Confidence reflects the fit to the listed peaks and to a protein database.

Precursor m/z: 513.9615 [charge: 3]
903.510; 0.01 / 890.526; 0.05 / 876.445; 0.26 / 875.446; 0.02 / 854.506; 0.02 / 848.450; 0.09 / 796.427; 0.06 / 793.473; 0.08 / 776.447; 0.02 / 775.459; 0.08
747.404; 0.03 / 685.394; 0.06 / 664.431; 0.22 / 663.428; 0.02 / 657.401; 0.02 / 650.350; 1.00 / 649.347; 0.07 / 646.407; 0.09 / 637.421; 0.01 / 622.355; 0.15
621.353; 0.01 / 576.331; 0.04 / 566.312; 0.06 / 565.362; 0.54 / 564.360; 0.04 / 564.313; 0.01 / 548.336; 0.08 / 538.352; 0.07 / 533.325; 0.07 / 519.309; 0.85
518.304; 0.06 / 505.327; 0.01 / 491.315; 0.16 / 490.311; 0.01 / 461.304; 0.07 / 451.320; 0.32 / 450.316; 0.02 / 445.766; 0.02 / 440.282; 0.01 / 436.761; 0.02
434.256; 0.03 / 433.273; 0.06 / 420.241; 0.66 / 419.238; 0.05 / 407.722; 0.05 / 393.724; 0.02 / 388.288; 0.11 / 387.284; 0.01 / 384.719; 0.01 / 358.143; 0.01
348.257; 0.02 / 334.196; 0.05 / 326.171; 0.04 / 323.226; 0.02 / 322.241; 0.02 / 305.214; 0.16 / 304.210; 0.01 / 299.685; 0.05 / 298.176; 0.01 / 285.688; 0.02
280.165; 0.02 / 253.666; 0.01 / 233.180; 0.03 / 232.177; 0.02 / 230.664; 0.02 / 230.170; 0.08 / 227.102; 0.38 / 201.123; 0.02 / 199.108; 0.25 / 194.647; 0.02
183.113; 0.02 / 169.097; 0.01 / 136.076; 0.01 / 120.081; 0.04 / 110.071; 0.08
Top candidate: [TMTpro]-DVMPEVNK[TMTpro]
Estimated confidence: very strong, 99%
Chemical formula: C55[13C]14H116N12[15N]4O20S
Monoisotopic mass: 1538.8624 Da
Error: +0.2 ppm
Matched intensity: 75%
Protein: Glucose-6-phosphate isomerase (Gpi, Q6P6V0)
Organism: Rattus norvegicus
Residues the ladder does not order: none
Peak labels: 199.11 internal PE-CO, 227.10 internal PE, 305.21 cleaved tag, 326.17 internal PEV, 358.14 internal MPE, 420.24 b1, 436.76 y5-H2O 2+, 445.77 y5 2+, 451.32 y1, 491.32 a2, 519.31 b2, 548.34 y2-NH3, 565.36 y2, 622.36 a3, 650.35 b3, 664.43 y3, 747.40 b4, 775.46 y4-H2O, 776.45 y4-NH3, 793.47 y4, 848.45 a5, 876.45 b5, 890.53 y5

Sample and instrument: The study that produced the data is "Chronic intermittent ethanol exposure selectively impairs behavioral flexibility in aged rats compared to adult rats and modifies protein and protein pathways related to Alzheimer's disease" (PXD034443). The biological material was derived from Rattus norvegicus. Conditions of this sample: material: hippocampus; time: young adult (8 weeks old at start); tmt mix: ethanol gavage and water gavage rats; fraction: 23. enzyme=trypsin. Instrument used: Q Exactive HF.